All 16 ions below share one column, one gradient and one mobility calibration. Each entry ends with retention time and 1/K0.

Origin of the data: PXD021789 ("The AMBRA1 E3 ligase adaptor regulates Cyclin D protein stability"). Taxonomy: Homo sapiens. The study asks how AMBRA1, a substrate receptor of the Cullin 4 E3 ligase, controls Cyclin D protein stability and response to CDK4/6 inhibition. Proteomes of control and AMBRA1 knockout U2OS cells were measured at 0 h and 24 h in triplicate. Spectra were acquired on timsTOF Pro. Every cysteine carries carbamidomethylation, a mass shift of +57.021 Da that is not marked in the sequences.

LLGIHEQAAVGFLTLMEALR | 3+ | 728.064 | 39.6 min | 0.916
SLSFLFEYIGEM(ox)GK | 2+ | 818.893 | 33.1 min | 1.078
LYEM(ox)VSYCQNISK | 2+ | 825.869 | 14.7 min | 1.091
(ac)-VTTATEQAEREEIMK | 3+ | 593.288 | 16.7 min | 0.881
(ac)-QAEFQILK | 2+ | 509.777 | 14.8 min | 0.858
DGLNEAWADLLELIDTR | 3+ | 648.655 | 44.9 min | 0.901
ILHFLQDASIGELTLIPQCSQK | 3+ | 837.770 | 31.1 min | 0.988
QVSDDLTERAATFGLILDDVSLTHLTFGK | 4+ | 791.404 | 38.1 min | 1.051
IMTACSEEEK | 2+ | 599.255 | 4.5 min | 0.921
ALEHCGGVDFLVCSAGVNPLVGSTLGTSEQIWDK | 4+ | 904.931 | 33.8 min | 1.150
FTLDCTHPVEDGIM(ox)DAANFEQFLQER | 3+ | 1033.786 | 33.1 min | 1.066
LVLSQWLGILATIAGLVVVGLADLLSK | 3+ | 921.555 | 48.1 min | 1.200
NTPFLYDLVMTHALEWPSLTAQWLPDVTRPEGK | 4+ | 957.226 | 42.2 min | 1.131
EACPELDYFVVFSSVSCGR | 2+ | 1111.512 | 33.2 min | 1.237
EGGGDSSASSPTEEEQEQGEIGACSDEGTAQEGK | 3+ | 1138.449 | 11.6 min | 1.049
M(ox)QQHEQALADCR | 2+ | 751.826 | 1.6 min | 1.009